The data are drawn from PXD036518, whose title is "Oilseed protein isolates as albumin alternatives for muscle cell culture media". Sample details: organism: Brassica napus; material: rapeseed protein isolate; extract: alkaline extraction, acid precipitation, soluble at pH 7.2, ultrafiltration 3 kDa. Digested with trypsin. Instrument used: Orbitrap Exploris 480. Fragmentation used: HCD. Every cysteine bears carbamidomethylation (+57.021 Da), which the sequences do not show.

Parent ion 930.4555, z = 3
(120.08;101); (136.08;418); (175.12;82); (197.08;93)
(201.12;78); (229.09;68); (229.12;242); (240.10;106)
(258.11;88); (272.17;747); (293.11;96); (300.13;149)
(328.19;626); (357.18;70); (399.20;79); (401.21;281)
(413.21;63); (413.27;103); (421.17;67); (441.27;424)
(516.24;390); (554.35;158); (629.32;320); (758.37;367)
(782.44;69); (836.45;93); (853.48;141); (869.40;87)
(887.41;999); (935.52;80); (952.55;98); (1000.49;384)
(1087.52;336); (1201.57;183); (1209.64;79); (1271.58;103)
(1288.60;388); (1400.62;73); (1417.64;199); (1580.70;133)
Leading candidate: IDVLINNAVEQYESNSIEEIDEPR
Conf.: 0.99
Calculated mass: 2788.3403 Da
Error: +1.6 ppm
Share of listed intensity explained: 98%
Cleavages seen: 20 of 23
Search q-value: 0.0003
Taxon: Brassica napus
Neutral mass: 2788.345 Da
Order not shown by the fragments: I1-D2, E10-Q11
Fragment assignments: imm(Y) = 136.08, y1 = 175.12, a2 = 201.12, internal-NN = 229.09, b2 = 229.12, internal-EQ-H2O = 240.10, internal-EQ = 258.11, y2 = 272.17, internal-YE = 293.11, internal-NNA = 300.13, b3 = 328.19, internal-VEQ = 357.18, internal-NNAV = 399.20, y3 = 401.21, internal-INNA = 413.21, a4 = 413.27, internal-EQY = 421.17, b4 = 441.27, y4 = 516.24, b5 = 554.35, y5 = 629.32, y6 = 758.37, b7 = 782.44, b8-NH3 = 836.45, b8 = 853.48, y7-H2O = 869.40, y7 = 887.41, b9-NH3 = 935.52, b9 = 952.55, y8 = 1000.49, y9 = 1087.52, y10 = 1201.57, b11 = 1209.64, y11-NH3 = 1271.58, y11 = 1288.60, y12-NH3 = 1400.62, y12 = 1417.64, y13 = 1580.70